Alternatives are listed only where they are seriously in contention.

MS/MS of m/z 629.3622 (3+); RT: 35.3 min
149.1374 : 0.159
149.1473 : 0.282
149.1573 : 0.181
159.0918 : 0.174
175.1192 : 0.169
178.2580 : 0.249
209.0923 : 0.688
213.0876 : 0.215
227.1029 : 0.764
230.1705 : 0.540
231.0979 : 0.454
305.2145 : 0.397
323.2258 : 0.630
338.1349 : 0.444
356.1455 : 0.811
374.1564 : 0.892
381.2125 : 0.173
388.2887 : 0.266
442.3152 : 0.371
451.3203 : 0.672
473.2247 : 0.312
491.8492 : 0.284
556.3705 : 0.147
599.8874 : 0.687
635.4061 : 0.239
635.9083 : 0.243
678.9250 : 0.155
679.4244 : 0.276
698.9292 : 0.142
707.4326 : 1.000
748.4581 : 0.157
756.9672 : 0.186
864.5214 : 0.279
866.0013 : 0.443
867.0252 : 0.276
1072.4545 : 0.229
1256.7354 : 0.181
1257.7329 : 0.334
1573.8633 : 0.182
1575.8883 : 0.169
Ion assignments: 451.3203 = y1 +K[TMTpro]; 442.3152 = y2++ +K[TMTpro]; 491.8492 = y3++ +V; 556.3705 = y4++ +E; 599.8874 = y5++ +S; 635.4061 = y6++ +A; 678.9250 = y7++ +S; 707.4326 = y8++ +G; 756.9672 = y9++ +V; 374.1564 = b3 +[Acetyl]-TTE; 473.2247 = b4 +V; 748.4581 = y9-NH3++; 227.1029 = b2-H2O; 356.1455 = b3-H2O; 213.0876 = internal-TE-H2O; 231.0979 = internal-TE; 305.2145 = tag ion; 635.9083 = y6++ M+1
Top candidate: [Acetyl]-TTEVGSASEVK[TMTpro]K[TMTpro]
Match confidence: 99%
Modified residues: acetylation on the N-terminus, a TMTpro tag on K11 and a TMTpro tag on K12 | Elemental formula: C69[13C]14H142N16[15N]4O28 | Error: -0.3 ppm | Share of listed intensity explained: 55% | Backbone bonds with an ion: 9 of 11 | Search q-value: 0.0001 | Protein match: Band 4.1-like protein 2 (Epb41l2, O70318) | Taxon: Mus musculus | Residues the ladder does not order: T1-E3

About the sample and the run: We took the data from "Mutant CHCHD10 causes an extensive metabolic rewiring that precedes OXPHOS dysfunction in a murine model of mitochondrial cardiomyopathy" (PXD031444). The sample is from Mus musculus. Conditions of this sample: material: heart. Enzyme used for proteolysis: trypsin. MS/MS on Orbitrap Fusion Lumos, fragmentation by HCD.